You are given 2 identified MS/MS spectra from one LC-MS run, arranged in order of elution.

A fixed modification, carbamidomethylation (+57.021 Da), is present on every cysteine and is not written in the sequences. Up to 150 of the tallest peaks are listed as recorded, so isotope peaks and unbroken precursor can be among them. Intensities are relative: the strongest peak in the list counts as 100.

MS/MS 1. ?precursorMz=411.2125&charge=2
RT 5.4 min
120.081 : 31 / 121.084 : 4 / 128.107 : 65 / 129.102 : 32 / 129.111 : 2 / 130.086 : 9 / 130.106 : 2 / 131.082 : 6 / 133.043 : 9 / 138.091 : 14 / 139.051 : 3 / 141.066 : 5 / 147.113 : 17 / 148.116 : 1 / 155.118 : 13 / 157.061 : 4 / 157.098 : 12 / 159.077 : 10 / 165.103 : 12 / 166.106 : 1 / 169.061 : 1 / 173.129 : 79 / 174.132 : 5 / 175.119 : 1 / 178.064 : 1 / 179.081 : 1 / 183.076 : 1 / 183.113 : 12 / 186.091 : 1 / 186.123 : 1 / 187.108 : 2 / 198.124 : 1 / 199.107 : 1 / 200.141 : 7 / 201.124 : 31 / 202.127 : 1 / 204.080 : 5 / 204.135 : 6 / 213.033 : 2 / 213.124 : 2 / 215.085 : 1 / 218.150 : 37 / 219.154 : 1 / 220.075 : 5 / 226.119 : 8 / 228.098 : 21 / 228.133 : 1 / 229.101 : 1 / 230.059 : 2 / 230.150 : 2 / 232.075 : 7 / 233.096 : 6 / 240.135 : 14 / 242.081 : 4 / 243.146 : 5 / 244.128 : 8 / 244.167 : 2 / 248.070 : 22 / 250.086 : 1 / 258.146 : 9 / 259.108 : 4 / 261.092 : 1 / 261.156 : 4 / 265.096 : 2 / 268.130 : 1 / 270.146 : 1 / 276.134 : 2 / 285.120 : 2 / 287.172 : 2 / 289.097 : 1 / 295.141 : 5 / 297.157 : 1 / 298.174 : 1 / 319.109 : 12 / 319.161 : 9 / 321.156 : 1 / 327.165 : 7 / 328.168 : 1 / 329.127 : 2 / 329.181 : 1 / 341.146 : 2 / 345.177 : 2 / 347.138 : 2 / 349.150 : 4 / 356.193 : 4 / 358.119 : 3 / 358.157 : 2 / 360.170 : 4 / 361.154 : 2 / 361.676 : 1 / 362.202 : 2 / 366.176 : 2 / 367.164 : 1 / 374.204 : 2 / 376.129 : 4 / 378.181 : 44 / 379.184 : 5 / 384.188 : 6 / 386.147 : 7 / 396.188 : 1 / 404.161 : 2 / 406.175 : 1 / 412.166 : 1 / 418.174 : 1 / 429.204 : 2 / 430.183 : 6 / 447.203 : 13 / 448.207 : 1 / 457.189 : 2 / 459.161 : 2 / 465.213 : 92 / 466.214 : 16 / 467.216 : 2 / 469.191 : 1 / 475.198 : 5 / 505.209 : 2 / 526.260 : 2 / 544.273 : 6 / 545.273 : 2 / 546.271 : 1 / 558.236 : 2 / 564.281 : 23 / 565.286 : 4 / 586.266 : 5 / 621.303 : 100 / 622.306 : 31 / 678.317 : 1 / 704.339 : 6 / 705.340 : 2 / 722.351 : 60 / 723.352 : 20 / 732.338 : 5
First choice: VTGVSCAK
Match confidence: firm
Peak identities: 147.11 [y1+], 218.15 [y2+], 378.18 [y3+], 465.21 [y4+], 564.28 [y5+], 621.30 [y6+], 722.35 [y7+], 361.68 [y7++], 201.12 [b2+], 258.15 [b3+], 129.10 [y1-H2O+], 130.09 [y1-NH3+], 200.14 [y2-H2O+], 360.17 [y3-H2O+], 361.15 [y3-NH3+], 447.20 [y4-H2O+], 704.34 [y7-H2O+], 183.11 [b2-H2O+], 240.14 [b3-H2O+], 586.27 [b6-H2O+], 173.13 [a2+], 230.15 [a3+], 131.08 [internal TG-CO], 141.07 [internal TG-H2O], 157.10 [internal GV], 159.08 [internal TG], 187.11 [internal VS], 204.08 [internal CA-CO], 220.08 [internal SC-CO], 226.12 [internal GVS-H2O], 230.06 [internal SC-H2O], 232.08 [internal CA], 244.13 [internal GVS], 248.07 [internal SC], 319.11 [internal SCA], 329.13 [internal VSC-H2O], 345.18 [internal TGVS], 347.14 [internal VSC], 404.16 [internal GVSC], 418.17 [internal VSCA], 133.04 [imm(C(cam))], 130.11 [y1-H2O+ isotope], 148.12 [y1+ isotope], 174.13 [a2+ isotope], 202.13 [b2+ isotope], 219.15 [y2+ isotope], 379.18 [y3+ isotope], 448.21 [y4-H2O+ isotope], 466.21 [y4+ isotope], 467.22 [y4+ 2nd isotope], 565.29 [y5+ isotope], 622.31 [y6+ isotope], 705.34 [y7-H2O+ isotope], 723.35 [y7+ isotope]

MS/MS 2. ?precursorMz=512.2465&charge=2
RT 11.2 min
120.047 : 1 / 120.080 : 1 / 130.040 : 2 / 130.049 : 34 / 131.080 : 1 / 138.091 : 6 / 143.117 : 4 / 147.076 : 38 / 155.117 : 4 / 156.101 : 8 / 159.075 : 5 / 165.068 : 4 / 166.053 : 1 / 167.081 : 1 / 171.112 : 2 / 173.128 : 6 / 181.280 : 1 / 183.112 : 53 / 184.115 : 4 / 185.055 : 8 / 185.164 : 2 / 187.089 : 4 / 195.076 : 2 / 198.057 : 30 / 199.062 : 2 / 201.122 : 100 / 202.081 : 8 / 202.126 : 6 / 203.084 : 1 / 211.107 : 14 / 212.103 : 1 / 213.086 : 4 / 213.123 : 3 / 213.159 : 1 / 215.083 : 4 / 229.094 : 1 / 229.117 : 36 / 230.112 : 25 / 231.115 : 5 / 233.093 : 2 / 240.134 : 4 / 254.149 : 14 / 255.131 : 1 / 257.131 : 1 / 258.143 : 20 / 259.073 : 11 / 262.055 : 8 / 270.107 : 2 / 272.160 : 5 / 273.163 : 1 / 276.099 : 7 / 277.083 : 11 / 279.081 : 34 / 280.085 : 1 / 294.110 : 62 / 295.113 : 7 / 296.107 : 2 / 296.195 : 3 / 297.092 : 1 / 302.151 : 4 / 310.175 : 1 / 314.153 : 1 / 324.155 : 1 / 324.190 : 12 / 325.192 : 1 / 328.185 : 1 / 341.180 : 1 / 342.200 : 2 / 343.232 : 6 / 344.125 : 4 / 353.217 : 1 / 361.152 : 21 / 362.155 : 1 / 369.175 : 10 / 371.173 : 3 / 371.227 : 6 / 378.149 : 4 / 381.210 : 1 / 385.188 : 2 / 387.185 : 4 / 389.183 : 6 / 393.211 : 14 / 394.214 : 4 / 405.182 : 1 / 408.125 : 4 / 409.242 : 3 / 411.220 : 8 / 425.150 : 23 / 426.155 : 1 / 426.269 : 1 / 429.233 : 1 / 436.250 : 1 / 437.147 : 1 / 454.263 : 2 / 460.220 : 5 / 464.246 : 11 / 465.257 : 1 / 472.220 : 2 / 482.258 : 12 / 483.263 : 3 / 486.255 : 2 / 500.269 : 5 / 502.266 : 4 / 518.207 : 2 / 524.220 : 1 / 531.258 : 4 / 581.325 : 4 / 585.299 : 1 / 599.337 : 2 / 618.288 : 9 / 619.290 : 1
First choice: EVLSAVMM(+15.99)Q
Match confidence: firm
Peak identities: 147.08 [y1+], 294.11 [y2+], 425.15 [y3+], 524.22 [y4+], 229.12 [b2+], 342.20 [b3+], 429.23 [b4+], 500.27 [b5+], 599.34 [b6+], 130.05 [y1-NH3+], 230.11 [y2-CH4SO+], 276.10 [y2-H2O+], 277.08 [y2-NH3+], 361.15 [y3-CH4SO+], 408.13 [y3-NH3+], 460.22 [y4-CH4SO+], 531.26 [y5-CH4SO+], 618.29 [y6-CH4SO+], 211.11 [b2-H2O+], 324.19 [b3-H2O+], 411.22 [b4-H2O+], 482.26 [b5-H2O+], 581.33 [b6-H2O+], 201.12 [a2+], 131.08 [internal SA-CO], 143.12 [internal AV-CO], 159.08 [internal SA], 171.11 [internal AV], 185.16 [internal VL-CO], 213.16 [internal VL], 231.12 [internal VM], 240.13 [internal SAV-H2O], 254.15 [internal LSA-H2O], 258.14 [internal SAV], 272.16 [internal LSA], 279.08 [internal MM(+15.99)], 302.15 [internal AVM], 371.23 [internal VLSA], 378.15 [internal VMM(+15.99)], 389.18 [internal SAVM], 202.13 [a2+ isotope], 273.16 [internal LSA isotope], 280.09 [internal MM(+15.99) isotope], 295.11 [y2+ isotope], 325.19 [b3-H2O+ isotope], 362.16 [y3-CH4SO+ isotope], 426.16 [y3+ isotope], 483.26 [b5-H2O+ isotope], 619.29 [y6-CH4SO+ isotope]

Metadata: Sample: Arabidopsis thaliana. Recorded for this sample: material: recombinant GST-RCD1 protein; treatment: in vitro kinase assay with GST-PPK2; extract: TiO2 phosphopeptide enrichment. Proteins were subjected to digestion with trypsin. Spectra were recorded on Q Exactive HF using HCD fragmentation.